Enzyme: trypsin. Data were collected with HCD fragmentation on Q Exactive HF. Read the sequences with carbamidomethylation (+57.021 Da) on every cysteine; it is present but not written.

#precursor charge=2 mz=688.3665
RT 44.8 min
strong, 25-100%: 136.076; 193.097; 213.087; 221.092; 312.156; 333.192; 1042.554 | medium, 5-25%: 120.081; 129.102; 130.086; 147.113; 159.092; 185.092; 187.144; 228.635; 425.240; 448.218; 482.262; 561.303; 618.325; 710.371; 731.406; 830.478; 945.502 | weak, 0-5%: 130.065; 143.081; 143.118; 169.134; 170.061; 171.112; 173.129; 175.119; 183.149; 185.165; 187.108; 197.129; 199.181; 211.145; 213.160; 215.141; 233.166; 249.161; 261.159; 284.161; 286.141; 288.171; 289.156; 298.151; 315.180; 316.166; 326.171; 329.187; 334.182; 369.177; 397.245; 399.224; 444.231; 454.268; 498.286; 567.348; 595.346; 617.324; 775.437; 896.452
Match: GYLPDVLGLDWK
Confidence: confident, 99%
Other contenders: n/a
PTMs: none
Elemental formula: C66H98N14O18
Precursor error: +0.1 ppm
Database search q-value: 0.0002
Fragment annotation:
147.113	y1
333.192	y2
448.218	y3
561.303	y4
618.325	y5
731.406	y6
830.478	y7
945.502	y8
1042.554	y9
221.092	b2
129.102	y1-H2O
130.086	y1-NH3
315.180	y2-H2O
316.166	b3-H2O
193.097	a2
143.118	internal LG-CO
171.112	internal LG
183.149	internal LP-CO
185.092	internal PD-CO
185.165	internal VL-CO
211.145	internal LP
213.087	internal PD
213.160	internal VL
286.141	internal GLD
312.156	internal PDV
326.171	internal LPD
399.224	internal LGLD
425.240	internal LPDV
482.262	internal PDVLG
595.346	internal PDVLGL
136.076	imm Y
159.092	imm W